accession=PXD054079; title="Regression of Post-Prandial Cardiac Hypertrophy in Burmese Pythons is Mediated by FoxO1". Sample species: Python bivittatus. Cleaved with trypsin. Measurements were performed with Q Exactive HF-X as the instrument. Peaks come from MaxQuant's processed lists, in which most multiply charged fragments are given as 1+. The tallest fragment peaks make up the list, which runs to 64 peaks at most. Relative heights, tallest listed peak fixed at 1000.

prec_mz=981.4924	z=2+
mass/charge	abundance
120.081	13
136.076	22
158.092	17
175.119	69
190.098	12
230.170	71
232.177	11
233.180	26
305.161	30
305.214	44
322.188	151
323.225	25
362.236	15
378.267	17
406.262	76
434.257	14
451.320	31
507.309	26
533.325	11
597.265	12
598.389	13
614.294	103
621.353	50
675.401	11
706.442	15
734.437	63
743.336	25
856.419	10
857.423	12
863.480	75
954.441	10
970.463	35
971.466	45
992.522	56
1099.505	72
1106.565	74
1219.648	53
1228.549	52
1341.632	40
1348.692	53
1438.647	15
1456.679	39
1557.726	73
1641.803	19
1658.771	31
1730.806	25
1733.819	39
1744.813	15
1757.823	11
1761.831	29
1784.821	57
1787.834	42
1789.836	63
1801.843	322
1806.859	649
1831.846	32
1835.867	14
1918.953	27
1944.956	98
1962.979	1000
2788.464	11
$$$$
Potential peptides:
  (tmtpro)-TTNLEENIEYEFR, 99%
Protein's organism: Python bivittatus
Assigned peaks: 120.081 = imm. F | 136.076 = imm. Y | 158.092 = y1-17 | 175.119 = y1 | 305.161 = y2-17 | 305.214 = cleaved tag | 322.188 = y2 | 378.267 = a1 | 406.262 = b1 | 507.309 = b2 | 597.265 = y4-17 | 614.294 = y4 | 621.353 = b3 | 706.442 = a4 | 734.437 = b4 | 743.336 = y5 | 856.419 = y6 | 863.480 = b5 | 970.463 = y7 | 992.522 = b6 | 1099.505 = y8 | 1106.565 = b7 | 1219.648 = b8 | 1228.549 = y9 | 1341.632 = y10 | 1348.692 = b9 | 1438.647 = y11-17